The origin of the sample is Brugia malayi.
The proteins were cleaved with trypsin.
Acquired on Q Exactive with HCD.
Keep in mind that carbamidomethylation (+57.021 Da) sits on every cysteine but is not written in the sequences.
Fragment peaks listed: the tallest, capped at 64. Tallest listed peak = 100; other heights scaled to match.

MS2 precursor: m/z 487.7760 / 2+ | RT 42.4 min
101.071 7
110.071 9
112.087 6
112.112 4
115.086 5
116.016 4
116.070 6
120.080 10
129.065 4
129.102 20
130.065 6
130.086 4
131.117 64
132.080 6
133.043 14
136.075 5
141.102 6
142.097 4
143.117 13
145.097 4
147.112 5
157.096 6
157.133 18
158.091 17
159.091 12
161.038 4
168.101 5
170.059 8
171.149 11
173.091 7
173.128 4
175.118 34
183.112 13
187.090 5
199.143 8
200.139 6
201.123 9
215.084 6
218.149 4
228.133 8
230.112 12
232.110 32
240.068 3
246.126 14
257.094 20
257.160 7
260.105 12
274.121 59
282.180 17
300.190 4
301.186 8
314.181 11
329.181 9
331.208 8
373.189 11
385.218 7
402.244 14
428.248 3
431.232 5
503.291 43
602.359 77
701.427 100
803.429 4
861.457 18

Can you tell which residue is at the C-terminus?
Arginine, symbol R.

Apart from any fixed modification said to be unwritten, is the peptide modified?
None to report.

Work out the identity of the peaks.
[(175.12, "y1 +R"), (331.21, "y3 +GV"), (402.24, "y4 +A"), (503.29, "y5 +T"), (602.36, "y6 +V"), (701.43, "y7 +V"), (861.46, "y8 +C"), (431.23, "y8²⁺"), (274.12, "b2 +LC"), (373.19, "b3 +V"), (158.09, "y1-NH3"), (257.16, "y2-NH3"), (314.18, "y3-NH3"), (385.22, "y4-NH3"), (246.13, "a2"), (101.07, "internal AG-CO"), (129.07, "internal AG"), (129.10, "internal GV-CO"), (145.10, "internal TA-CO"), (157.10, "internal GV"), (171.15, "internal VV-CO"), (173.09, "internal TA"), (173.13, "internal VT-CO"), (183.11, "internal VT-H2O"), (199.14, "internal VV"), (201.12, "internal VT"), (228.13, "internal AGV"), (230.11, "internal TAG"), (232.11, "internal CV-CO"), (260.11, "internal CV"), (282.18, "internal VVT-H2O"), (300.19, "internal VVT"), (329.18, "internal VTAG"), (112.09, "Imm-R-NH3"), (133.04, "Imm-C(cam)")]

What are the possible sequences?
1) LCVVTAGVR (confident)

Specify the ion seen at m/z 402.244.
Ion: y4. m/z: 402.244. Corresponds to the last 4 residues (AGVR), charge 1+.

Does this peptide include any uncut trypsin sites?
The peptide contains none.

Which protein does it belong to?
L-lactate dehydrogenase (Bma-ldh-1, A0A0I9N7Y1), residues 109 to 117.

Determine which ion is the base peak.
m/z: 701.427 | Ion: y7 | Description: the last 7 residues (VVTAGVR), charge 1+